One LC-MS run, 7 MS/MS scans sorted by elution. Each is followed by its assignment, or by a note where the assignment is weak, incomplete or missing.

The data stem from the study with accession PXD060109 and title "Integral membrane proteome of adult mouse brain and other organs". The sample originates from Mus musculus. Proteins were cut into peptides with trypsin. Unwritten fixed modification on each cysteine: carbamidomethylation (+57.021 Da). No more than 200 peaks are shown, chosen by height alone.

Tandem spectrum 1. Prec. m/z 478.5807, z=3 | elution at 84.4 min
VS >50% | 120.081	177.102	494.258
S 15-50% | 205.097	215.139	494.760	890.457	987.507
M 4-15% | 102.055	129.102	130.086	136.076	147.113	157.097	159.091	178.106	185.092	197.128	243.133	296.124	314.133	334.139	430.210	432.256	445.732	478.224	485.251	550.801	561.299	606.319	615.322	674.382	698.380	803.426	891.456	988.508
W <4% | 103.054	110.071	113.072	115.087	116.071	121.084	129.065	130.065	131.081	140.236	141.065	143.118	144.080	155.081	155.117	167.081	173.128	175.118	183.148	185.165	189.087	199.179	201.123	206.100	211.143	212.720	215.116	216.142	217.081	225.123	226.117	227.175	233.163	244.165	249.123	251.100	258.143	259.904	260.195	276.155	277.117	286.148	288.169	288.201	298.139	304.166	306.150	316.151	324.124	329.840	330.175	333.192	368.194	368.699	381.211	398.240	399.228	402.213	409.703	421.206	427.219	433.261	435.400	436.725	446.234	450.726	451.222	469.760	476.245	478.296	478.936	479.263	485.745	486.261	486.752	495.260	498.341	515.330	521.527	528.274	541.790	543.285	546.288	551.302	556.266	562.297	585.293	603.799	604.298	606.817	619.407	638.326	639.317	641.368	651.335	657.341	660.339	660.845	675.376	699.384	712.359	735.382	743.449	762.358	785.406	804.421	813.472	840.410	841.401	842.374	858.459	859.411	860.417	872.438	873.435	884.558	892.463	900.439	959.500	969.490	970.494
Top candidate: GFELPSEIEREK
Chance of being right: 99%
Lower-ranked matches: -
PTMs: none; Molecular formula: C63H100N16O22; Error: +0.3 ppm; Protein: Protein FAM3B (Fam3b, Q9D309); Position in protein: 195-206; Precursor neutral mass: 1432.720 Da
Ions assigned: 147.113 y1 | 276.155 y2 | 432.256 y3 | 561.299 y4 | 674.382 y5 | 803.426 y6 | 402.213 y6++ | 890.457 y7 | 445.732 y7++ | 987.507 y8 | 494.258 y8++ | 550.801 y9++ | 615.322 y10++ | 205.097 b2 | 334.139 b3 | 129.102 y1-H2O | 130.086 y1-NH3 | 258.143 y2-H2O | 543.285 y4-H2O | 872.438 y7-H2O | 436.725 y7-H2O++ | 969.490 y8-H2O | 485.251 y8-H2O++ | 485.745 y8-NH3++ | 541.790 y9-H2O++ | 606.319 y10-H2O++ | 177.102 a2 | 157.097 int(PS-CO) | 167.081 int(PS-H2O) | 183.148 int(LP-CO) | 185.092 int(PS) | 189.087 int(SE-CO) | 211.143 int(LP) | 215.139 int(EL-CO) | 217.081 int(SE) | 225.123 int(EL-H2O) | 243.133 int(EL) | 249.123 int(FE-CO) | 277.117 int(FE) | 286.148 int(ER) | 296.124 int(PSE-H2O) | 314.133 int(PSE) | 427.219 int(ELPS) | 528.274 int(EIER) | 712.359 int(PSEIER) | 102.055 Imm-E | 120.081 Imm-F | 121.084 Imm-F isotope | 178.106 a2 isotope | 206.100 b2 isotope | 216.142 int(EL-CO) isotope | 433.261 y3 isotope | 446.234 y7++ isotope | 494.760 y8++ isotope | 495.260 y8++ 2nd isotope | 551.302 y9++ isotope | 562.297 y4 isotope | 606.817 y10-H2O++ isotope | 873.435 y7-H2O isotope | 891.456 y7 isotope | 892.463 y7 2nd isotope | 970.494 y8-H2O isotope | 988.508 y8 isotope

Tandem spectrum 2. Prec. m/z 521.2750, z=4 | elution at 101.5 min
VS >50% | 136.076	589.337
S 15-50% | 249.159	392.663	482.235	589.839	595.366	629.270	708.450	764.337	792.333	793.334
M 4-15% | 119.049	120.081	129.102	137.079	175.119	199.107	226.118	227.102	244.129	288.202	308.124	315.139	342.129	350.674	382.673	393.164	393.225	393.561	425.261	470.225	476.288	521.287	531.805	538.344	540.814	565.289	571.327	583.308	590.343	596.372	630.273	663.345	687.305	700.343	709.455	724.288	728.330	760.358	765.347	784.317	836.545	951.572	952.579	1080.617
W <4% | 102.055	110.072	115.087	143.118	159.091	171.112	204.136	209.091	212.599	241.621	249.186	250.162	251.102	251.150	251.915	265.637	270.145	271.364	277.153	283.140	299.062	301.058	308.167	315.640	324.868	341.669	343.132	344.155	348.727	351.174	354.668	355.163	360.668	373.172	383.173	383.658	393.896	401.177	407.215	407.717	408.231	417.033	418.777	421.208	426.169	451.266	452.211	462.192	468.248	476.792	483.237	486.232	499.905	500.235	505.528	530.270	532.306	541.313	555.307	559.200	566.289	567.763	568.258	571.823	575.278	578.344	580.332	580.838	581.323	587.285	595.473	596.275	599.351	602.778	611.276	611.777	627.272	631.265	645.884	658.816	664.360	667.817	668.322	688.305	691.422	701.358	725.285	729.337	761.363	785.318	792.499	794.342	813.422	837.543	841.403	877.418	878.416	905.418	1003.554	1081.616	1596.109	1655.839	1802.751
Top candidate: [Gln->pyro-Glu]-QRVDM[Oxidation]YLPEDKIGLHLR
Chance of being right: 99%
Lower-ranked matches: -
PTMs: cyclisation to pyroglutamate on the N-terminus and oxidation on M5; Molecular formula: C92H148N26O27S; Error: -0.9 ppm; Protein: Sucrase-isomaltase, intestinal (Sis, F8VQM5); Position in protein: 766-782; Precursor neutral mass: 2081.071 Da
Ions assigned: 175.119 y1 | 288.202 y2 | 425.261 y3 | 538.344 y4 | 595.366 y5 | 708.450 y6 | 836.545 y7 | 418.777 y7++ | 951.572 y8 | 476.288 y8++ | 1080.617 y9 | 540.814 y9++ | 589.337 y10++ | 393.225 y10+++ | 645.884 y11++ | 482.235 b4 | 241.621 b4++ | 629.270 b5 | 315.139 b5++ | 792.333 b6 | 905.418 b7 | 408.231 y3-NH3 | 578.344 y5-NH3 | 691.422 y6-NH3 | 531.805 y9-H2O++ | 580.332 y10-H2O++ | 728.330 b6-CH4SO | 764.337 a6 | 877.418 a7 | 143.118 int(IG-CO) | 171.112 int(IG) | 199.107 int(PE-CO) | 209.091 int(PE-H2O) | 227.102 int(PE) | 244.129 int(DK) | 249.159 int(YL-CO) | 251.150 int(LH) | 277.153 int(YL) | 342.129 int(PED) | 355.163 int(EDK-H2O) | 373.172 int(EDK) | 470.225 int(PEDK) | 583.308 int(PEDKI) | 102.055 Imm-E | 110.072 Imm-H | 136.076 Imm-Y | 137.079 Imm-Y isotope | 250.162 int(YL-CO) isotope | 315.640 b5++ isotope | 343.132 int(PED) isotope | 393.561 y10+++ isotope | 393.896 y10+++ 2nd isotope | 476.792 y8++ isotope | 483.237 b4 isotope | 532.306 y9-H2O++ isotope | 541.313 y9++ isotope | 580.838 y10-H2O++ isotope | 589.839 y10++ isotope | 590.343 y10++ 2nd isotope | 596.372 y5 isotope | 630.273 b5 isotope | 709.455 y6 isotope | 729.337 b6-CH4SO isotope | 765.347 a6 isotope | 793.334 b6 isotope | 794.342 b6 2nd isotope | 837.543 y7 isotope | 878.416 a7 isotope | 952.579 y8 isotope | 1081.616 y9 isotope

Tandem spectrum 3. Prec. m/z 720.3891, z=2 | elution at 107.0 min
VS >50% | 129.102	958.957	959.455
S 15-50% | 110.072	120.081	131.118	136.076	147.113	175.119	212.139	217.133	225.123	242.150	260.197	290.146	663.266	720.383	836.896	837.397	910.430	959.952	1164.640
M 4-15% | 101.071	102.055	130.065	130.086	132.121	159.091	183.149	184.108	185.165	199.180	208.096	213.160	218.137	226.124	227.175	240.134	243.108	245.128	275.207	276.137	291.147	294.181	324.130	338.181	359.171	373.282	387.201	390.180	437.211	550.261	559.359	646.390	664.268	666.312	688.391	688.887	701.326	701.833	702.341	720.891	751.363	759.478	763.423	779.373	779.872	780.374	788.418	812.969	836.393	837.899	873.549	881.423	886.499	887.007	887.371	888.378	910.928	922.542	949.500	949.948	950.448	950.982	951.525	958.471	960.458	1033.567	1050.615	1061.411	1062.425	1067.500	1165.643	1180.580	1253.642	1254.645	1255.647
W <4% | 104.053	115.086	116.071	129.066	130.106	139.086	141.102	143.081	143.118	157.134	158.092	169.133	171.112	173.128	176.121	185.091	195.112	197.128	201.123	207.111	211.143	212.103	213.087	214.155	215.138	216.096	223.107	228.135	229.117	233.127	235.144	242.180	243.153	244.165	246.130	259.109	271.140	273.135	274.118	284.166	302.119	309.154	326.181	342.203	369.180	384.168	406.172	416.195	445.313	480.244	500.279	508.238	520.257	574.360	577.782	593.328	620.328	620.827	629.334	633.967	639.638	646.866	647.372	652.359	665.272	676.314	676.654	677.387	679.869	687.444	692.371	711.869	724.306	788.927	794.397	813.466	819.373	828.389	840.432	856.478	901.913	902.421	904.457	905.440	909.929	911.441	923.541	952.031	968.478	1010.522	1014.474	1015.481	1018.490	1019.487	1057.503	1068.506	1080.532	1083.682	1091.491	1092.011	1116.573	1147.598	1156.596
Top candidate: M[Oxidation]KNQYLSWLIK
Chance of being right: 99%
Lower-ranked matches: -
PTMs: oxidation on M1; Molecular formula: C67H106N16O17S; Error: -0.4 ppm; Protein: Arylacetamide deacetylase (Aadac, Q99PG0); Position in protein: 386-396; Precursor neutral mass: 1438.764 Da
Ions assigned: 147.113 y1 | 260.197 y2 | 373.282 y3 | 559.359 y4 | 646.390 y5 | 759.478 y6 | 922.542 y7 | 1050.615 y8 | 1164.640 y9 | 646.866 y10++ | 276.137 b2 | 390.180 b3 | 794.397 b6 | 881.423 b7 | 1067.500 b8 | 1180.580 b9 | 129.102 y1-H2O | 130.086 y1-NH3 | 1033.567 y8-NH3 | 1147.598 y9-NH3 | 212.139 b2-CH4SO | 259.109 b2-NH3 | 326.181 b3-CH4SO | 688.391 parent-CH4SO++ | 711.869 parent-NH3++ | 101.071 Imm-Q | 104.053 Imm-M | 136.076 Imm-Y | 159.091 Imm-W | 130.106 y1-H2O isotope | 647.372 y10++ isotope | 688.887 parent-CH4SO++ isotope | 923.541 y7 isotope | 1068.506 b8 isotope | 1165.643 y9 isotope

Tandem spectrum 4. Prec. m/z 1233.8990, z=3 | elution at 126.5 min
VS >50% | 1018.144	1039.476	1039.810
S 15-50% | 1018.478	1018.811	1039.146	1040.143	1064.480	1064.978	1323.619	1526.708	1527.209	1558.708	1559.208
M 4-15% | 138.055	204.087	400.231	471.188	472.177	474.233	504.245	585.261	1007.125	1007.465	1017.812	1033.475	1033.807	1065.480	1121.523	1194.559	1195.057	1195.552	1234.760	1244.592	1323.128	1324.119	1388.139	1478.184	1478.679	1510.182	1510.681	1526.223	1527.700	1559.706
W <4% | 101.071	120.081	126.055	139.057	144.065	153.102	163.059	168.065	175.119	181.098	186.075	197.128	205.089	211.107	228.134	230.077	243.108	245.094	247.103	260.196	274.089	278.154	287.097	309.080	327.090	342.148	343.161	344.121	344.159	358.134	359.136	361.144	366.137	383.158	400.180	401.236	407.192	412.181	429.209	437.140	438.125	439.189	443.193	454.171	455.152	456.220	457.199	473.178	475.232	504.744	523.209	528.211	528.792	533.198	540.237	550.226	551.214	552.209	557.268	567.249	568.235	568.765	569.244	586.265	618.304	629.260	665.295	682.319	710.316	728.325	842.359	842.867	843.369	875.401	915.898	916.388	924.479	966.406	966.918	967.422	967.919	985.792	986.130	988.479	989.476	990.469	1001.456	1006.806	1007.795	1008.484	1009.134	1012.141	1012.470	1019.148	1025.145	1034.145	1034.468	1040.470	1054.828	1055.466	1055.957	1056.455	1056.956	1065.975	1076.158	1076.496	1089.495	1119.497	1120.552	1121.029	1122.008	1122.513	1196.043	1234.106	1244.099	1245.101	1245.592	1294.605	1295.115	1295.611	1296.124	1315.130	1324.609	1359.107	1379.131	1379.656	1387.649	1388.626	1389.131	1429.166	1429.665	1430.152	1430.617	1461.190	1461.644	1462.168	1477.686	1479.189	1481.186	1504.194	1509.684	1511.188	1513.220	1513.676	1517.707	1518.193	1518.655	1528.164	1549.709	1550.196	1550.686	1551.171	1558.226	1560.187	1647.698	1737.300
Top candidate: INDGGQPPM[Oxidation]EGTVFLPVTFCQCVEGSCFRPAGR
Chance of being right: 99%
Lower-ranked matches: -
PTMs: oxidation on M9; Molecular formula: C158H243N45O50S4; Error: +0.4 ppm; Protein: Cadherin-17 (Cdh17, Q9R100); Position in protein: 745-777; Precursor neutral mass: 3698.675 Da
Ions assigned: 175.119 y1 | 400.231 y4 | 504.245 y9++ | 568.765 y10++ | 618.304 y11++ | 842.359 y14++ | 915.898 y15++ | 966.406 y16++ | 1064.480 y18++ | 1121.029 y19++ | 1194.559 y20++ | 1244.099 y21++ | 1294.605 y22++ | 1323.128 y23++ | 1387.649 y24++ | 1461.190 y25++ | 1509.684 y26++ | 1558.226 y27++ | 228.134 b2 | 343.161 b3 | 400.180 b4 | 457.199 b5 | 585.261 b6 | 682.319 b7 | 1119.497 y10-NH3 | 1055.466 y18-H2O++ | 1379.131 y24-NH3++ | 1429.166 y25-CH4SO++ | 1477.686 y26-CH4SO++ | 1526.223 y27-CH4SO++ | 1549.709 y27-NH3++ | 211.107 b2-NH3 | 383.158 b4-NH3 | 439.189 b5-H2O | 567.249 b6-H2O | 568.235 b6-NH3 | 665.295 b7-NH3 | 429.209 a5 | 557.268 a6 | 101.071 Imm-Q | 120.081 Imm-F | 401.236 y4 isotope | 504.744 y9++ isotope | 586.265 b6 isotope | 842.867 y14++ isotope | 843.369 y14++ 2nd isotope | 1064.978 y18++ isotope | 1065.480 y18++ 2nd isotope | 1065.975 y18++ 3rd isotope | 1121.523 y19++ isotope | 1195.057 y20++ isotope | 1195.552 y20++ 2nd isotope | 1196.043 y20++ 3rd isotope | 1244.592 y21++ isotope | 1245.101 y21++ 2nd isotope | 1245.592 y21++ 3rd isotope | 1295.115 y22++ isotope | 1295.611 y22++ 2nd isotope | 1296.124 y22++ 3rd isotope | 1388.139 y24++ isotope | 1478.184 y26-CH4SO++ isotope | 1478.679 y26-CH4SO++ 2nd isotope | 1479.189 y26-CH4SO++ 3rd isotope | 1510.182 y26++ isotope | 1510.681 y26++ 2nd isotope | 1511.188 y26++ 3rd isotope

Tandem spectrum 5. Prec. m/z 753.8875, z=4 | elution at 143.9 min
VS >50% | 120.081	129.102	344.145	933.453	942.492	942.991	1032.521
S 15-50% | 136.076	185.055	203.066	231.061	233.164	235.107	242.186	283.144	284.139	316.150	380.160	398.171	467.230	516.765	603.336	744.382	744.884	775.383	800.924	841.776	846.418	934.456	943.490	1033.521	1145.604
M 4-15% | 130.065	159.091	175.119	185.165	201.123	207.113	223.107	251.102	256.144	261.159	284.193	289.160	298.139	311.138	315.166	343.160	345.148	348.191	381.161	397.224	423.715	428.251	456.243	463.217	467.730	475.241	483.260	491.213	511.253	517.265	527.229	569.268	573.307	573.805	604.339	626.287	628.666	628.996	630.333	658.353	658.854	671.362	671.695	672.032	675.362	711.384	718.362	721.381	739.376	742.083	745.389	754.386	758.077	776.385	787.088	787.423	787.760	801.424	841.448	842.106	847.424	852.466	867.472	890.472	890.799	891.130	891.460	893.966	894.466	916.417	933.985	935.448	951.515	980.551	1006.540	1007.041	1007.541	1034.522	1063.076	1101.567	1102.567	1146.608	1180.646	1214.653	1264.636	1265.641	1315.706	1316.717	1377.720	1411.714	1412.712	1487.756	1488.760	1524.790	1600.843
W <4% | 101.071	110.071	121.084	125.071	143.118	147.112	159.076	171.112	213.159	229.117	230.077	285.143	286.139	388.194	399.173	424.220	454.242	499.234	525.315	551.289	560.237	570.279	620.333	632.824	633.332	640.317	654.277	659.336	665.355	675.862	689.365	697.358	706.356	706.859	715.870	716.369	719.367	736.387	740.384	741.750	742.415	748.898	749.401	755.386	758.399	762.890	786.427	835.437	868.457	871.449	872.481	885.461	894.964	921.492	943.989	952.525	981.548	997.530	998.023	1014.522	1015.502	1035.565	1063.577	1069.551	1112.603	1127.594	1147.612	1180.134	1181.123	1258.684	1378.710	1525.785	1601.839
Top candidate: DDIFYSFLKPWLGDGLLVSAGDKWNR
Chance of being right: 99%
Lower-ranked matches: -
PTMs: none; Molecular formula: C142H206N34O39; Error: +0.9 ppm; Protein: Cytochrome P450, family 4, subfamily f, polypeptide 40 (Cyp4f40, G3UW81); Position in protein: 121-146; Precursor neutral mass: 3011.521 Da
Ions assigned: 175.119 y1 | 289.160 y2 | 475.241 y3 | 603.336 y4 | 718.362 y5 | 775.383 y6 | 388.194 y6++ | 846.418 y7 | 423.715 y7++ | 933.453 y8 | 467.230 y8++ | 1032.521 y9 | 516.765 y9++ | 1145.604 y10 | 573.307 y10++ | 1258.684 y11 | 1315.706 y12 | 658.353 y12++ | 715.870 y13++ | 1487.756 y14 | 744.382 y14++ | 1600.843 y15 | 800.924 y15++ | 893.966 y16++ | 942.492 y17++ | 628.666 y17+++ | 1006.540 y18++ | 671.362 y18+++ | 1063.076 y19++ | 758.077 y20+++ | 1180.134 y21++ | 787.088 y21+++ | 841.448 y22+++ | 890.472 y23+++ | 231.061 b2 | 344.145 b3 | 491.213 b4 | 654.277 b5 | 916.417 y8-NH3 | 1015.502 y9-NH3 | 1127.594 y10-H2O | 885.461 y16-NH3++ | 933.985 y17-NH3++ | 997.530 y18-H2O++ | 203.066 a2 | 316.150 a3 | 463.217 a4 | 143.118 int(LG-CO) | 159.076 int(SA) | 171.112 int(LG) | 185.165 int(LV-CO) | 201.123 int(DI-CO) | 207.113 int(SF-CO) | 213.159 int(LV) | 223.107 int(YS-CO) | 229.117 int(DI) | 230.077 int(GDG) | 233.164 int(IF-CO) | 235.107 int(SF) | 242.186 int(LK) | 251.102 int(YS) | 256.144 int(PW-CO) | 261.159 int(IF) | 283.144 int(FY-CO) | 284.139 int(PW) | 286.139 int(LGD) | 311.138 int(FY) | 315.166 int(VSAG) | 343.160 int(LGDG) | 348.191 int(SFL) | 380.160 int(FYS-H2O) | 397.224 int(PWL) | 398.171 int(FYS) | 424.220 int(IFY) | 454.242 int(PWLG) | 511.253 int(IFYS) | 525.315 int(LKPW) | 569.268 int(PWLGD) | 120.081 Imm-F | 136.076 Imm-Y | 159.091 Imm-W | 121.084 Imm-F isotope | 285.143 int(PW) isotope | 345.148 b3 isotope | 381.161 int(FYS-H2O) isotope | 399.173 int(FYS) isotope | 467.730 y8++ isotope | 517.265 y9++ isotope | 573.805 y10++ isotope | 604.339 y4 isotope | 628.996 y17+++ isotope | 658.854 y12++ isotope | 671.695 y18+++ isotope | 672.032 y18+++ 2nd isotope | 716.369 y13++ isotope | 719.367 y5 isotope | 744.884 y14++ isotope | 745.389 y14++ 2nd isotope | 776.385 y6 isotope | 787.423 y21+++ isotope | 787.760 y21+++ 2nd isotope | 801.424 y15++ isotope | 841.776 y22+++ isotope | 842.106 y22+++ 2nd isotope | 847.424 y7 isotope | 890.799 y23+++ isotope | 891.130 y23+++ 2nd isotope | 891.460 y23+++ 3rd isotope | 894.466 y16++ isotope | 894.964 y16++ 2nd isotope | 934.456 y8 isotope | 942.991 y17++ isotope | 943.490 y17++ 2nd isotope | 943.989 y17++ 3rd isotope | 998.023 y18-H2O++ isotope | 1007.041 y18++ isotope | 1007.541 y18++ 2nd isotope | 1033.521 y9 isotope | 1034.522 y9 2nd isotope | 1063.577 y19++ isotope | 1146.608 y10 isotope | 1147.612 y10 2nd isotope | 1180.646 y21++ isotope | 1316.717 y12 isotope | 1488.760 y14 isotope | 1601.839 y15 isotope

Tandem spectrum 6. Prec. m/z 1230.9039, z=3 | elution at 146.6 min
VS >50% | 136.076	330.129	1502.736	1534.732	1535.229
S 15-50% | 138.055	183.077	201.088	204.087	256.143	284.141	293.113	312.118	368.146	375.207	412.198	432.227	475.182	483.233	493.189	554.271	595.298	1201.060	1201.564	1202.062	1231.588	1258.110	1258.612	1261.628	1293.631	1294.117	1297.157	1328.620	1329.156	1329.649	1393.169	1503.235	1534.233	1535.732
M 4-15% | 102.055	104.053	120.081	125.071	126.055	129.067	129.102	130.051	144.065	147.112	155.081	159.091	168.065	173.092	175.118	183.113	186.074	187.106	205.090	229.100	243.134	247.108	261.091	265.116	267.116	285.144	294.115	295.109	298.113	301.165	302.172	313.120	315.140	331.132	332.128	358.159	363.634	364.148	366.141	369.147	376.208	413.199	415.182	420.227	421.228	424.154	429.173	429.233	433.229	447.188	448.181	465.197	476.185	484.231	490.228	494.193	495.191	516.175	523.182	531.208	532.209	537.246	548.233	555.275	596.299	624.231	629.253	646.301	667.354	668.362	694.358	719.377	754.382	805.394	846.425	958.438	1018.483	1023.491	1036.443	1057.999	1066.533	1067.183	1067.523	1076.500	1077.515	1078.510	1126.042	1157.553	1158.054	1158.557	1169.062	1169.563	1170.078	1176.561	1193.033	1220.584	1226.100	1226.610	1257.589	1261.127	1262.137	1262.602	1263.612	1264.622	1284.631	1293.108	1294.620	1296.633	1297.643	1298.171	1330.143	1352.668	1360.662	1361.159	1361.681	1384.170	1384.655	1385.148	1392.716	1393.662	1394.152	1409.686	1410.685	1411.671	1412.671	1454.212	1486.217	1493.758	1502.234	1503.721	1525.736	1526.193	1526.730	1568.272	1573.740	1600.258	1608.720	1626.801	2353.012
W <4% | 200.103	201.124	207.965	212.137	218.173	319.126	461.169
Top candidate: EAEYMPWQAALSSLNYFTLM[Oxidation]FDRSEVYGPMK
Chance of being right: 99%
Lower-ranked matches: -
PTMs: oxidation on M20; Molecular formula: C168H244N38O50S3; Error: +0.5 ppm; Protein: Aminopeptidase N (Anpep, P97449); Position in protein: 688-718; Precursor neutral mass: 3689.690 Da
Ions assigned: 147.112 y1 | 375.207 y3 | 432.227 y4 | 595.298 y5 | 694.358 y6 | 412.198 y7++ | 1066.533 y9 | 1328.620 y11 | 1157.553 y19++ | 1201.060 y20++ | 1257.589 y21++ | 1293.108 y22++ | 1534.233 y26++ | 201.088 b2 | 330.129 b3 | 493.189 b4 | 624.231 b5 | 129.102 y1-H2O | 805.394 y7-H2O | 1411.671 y12-CH4SO | 1169.062 y20-CH4SO++ | 1261.127 y22-CH4SO++ | 1284.631 y22-NH3++ | 1384.170 y24-NH3++ | 1502.234 y26-CH4SO++ | 1525.736 y26-NH3++ | 183.077 b2-H2O | 312.118 b3-H2O | 475.182 b4-H2O | 102.055 a1 | 173.092 a2 | 465.197 a4 | 364.148 int(AEY) | 424.154 int(EYM) | 483.233 int(PWQA) | 495.191 int(AEYM) | 554.271 int(PWQAA) | 667.354 int(PWQAAL) | 104.053 Imm-M | 120.081 Imm-F | 136.076 Imm-Y | 159.091 Imm-W | 313.120 b3-H2O isotope | 331.132 b3 isotope | 376.208 y3 isotope | 433.229 y4 isotope | 476.185 b4-H2O isotope | 494.193 b4 isotope | 555.275 int(PWQAA) isotope | 596.299 y5 isotope | 668.362 int(PWQAAL) isotope | 1158.054 y19++ isotope | 1158.557 y19++ 2nd isotope | 1169.563 y20-CH4SO++ isotope | 1201.564 y20++ isotope | 1202.062 y20++ 2nd isotope | 1261.628 y22-CH4SO++ isotope | 1262.137 y22-CH4SO++ 2nd isotope | 1412.671 y12-CH4SO isotope

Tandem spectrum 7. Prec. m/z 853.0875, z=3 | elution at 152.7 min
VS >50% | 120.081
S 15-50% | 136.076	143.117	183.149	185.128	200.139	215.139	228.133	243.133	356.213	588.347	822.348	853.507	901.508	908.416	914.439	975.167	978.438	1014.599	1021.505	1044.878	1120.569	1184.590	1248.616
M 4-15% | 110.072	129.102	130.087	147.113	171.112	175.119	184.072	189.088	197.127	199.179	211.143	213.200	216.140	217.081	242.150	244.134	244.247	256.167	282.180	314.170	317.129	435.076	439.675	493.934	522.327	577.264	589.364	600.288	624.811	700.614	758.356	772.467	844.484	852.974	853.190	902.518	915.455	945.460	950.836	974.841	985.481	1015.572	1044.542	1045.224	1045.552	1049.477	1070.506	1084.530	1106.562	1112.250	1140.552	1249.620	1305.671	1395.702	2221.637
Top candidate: NLDDELHAIVAGFLAGVSM[Oxidation]MFYK
Chance of being right: 50%
Lower-ranked matches: NLDDELHAIVAGFLAGVSMM[Oxidation]FYK (confidence 45%)
Protein: Transmembrane protein 135 (Tmem135, Q9CYV5); Position in protein: 323-345; Precursor neutral mass: 2556.241 Da
Ions assigned (top candidate): 147.113 y1 | 822.348 y6 | 978.438 y8 | 1049.477 y9 | 228.133 b2 | 908.416 b8 | 1021.505 b9 | 1120.569 b10 | 1248.616 b12 | 624.811 b12++ | 1395.702 b13 | 985.481 b19++ | 129.102 y1-H2O | 130.087 y1-NH3 | 758.356 y6-CH4SO | 914.439 y8-CH4SO | 200.139 a2 | 242.150 int(LAG) | 110.072 Imm-H | 120.081 Imm-F | 136.076 Imm-Y | 1249.620 b12 isotope